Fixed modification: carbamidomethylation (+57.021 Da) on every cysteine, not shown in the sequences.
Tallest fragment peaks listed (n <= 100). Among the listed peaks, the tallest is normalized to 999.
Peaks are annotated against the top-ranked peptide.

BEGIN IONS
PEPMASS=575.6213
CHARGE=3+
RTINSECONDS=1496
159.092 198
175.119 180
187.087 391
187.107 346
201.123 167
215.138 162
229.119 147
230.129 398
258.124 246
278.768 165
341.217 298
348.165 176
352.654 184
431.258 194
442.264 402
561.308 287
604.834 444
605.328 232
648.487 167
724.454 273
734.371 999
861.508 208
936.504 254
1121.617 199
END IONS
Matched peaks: 159.09 imm(W), 230.13 a2, 258.12 b2, 341.22 y3, 431.26 y7²⁺, 561.31 y9²⁺, 604.83 y10²⁺, 724.45 y6, 734.37 y13²⁺, 861.51 y7, 1121.62 y9
Peptide: AWSGDSPYHLNRPPK
Certainty: probable
Matched intensity: 56% | Source protein: Large ribosomal subunit protein uL5m (MRPL7, P36519) | Location: 100-114 | Organism: Saccharomyces cerevisiae | Precursor neutral mass: 1723.842 Da | Stretches of unproven order: A1-W2, S3-D5, P7-Y8, L10-R12, P13-K15

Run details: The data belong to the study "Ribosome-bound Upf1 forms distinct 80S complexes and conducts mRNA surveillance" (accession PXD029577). The biological source of the sample is Saccharomyces cerevisiae. Recorded for this sample: method: Orbitrap Fusion Lumos, C-terminal FLAG tag dataset. Peptides were produced with trypsin as the protease.